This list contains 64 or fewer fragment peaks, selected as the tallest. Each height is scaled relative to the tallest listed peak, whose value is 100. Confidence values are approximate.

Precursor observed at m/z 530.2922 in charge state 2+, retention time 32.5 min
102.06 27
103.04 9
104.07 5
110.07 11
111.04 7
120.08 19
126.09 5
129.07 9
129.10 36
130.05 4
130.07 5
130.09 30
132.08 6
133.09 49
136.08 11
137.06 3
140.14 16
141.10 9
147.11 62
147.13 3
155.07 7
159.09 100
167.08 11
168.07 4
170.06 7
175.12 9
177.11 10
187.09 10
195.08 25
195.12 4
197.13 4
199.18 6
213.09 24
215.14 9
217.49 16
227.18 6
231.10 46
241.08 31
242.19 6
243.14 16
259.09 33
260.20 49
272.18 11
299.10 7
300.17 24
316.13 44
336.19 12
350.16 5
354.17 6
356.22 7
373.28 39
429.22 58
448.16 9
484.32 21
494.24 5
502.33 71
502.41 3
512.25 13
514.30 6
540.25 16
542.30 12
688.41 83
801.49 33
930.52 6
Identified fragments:
147.11: y1 +K
260.20: y2 +L
373.28: y3 +L
502.33: y4 +E
688.41: y5 +W
801.49: y6 +L
259.09: b2 +EE
129.10: y1-H2O
130.09: y1-NH3
242.19: y2-H2O
484.32: y4-H2O
336.19: y5-NH3++
241.08: b2-H2O
354.17: b3-H2O
540.25: b4-H2O
102.06: a1
231.10: a2
199.18: internal LL-CO
215.14: internal EL-CO
227.18: internal LL
243.14: internal EL
272.18: internal LW-CO
300.17: internal LW
316.13: internal WE
356.22: internal ELL
429.22: internal ELW
542.30: internal LWEL
159.09: imm. W
Match: EELWELLK
Est. probability: 99%
Mods: none | Chemical formula: C50H78N10O15 | Precursor error: +4.7 ppm | Share of listed intensity explained: 71% | Bonds covered: 6 of 7 | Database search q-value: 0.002 | Measured neutral mass: 1058.570 Da | Order not fixed by the main ion series: none

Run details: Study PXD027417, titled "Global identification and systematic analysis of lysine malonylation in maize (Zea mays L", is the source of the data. Sampled organism(s): Zea mays. Sample conditions: strain: Qingnong-11; material: young leaves; time: four-leaf stage; setting: greenhouse, 25 °C; extract: anti-malonyllysine antibody enrichment of tryptic peptides. Proteins were digested with trypsin. The instrument in this experiment was Q Exactive Plus; ions were fragmented by HCD.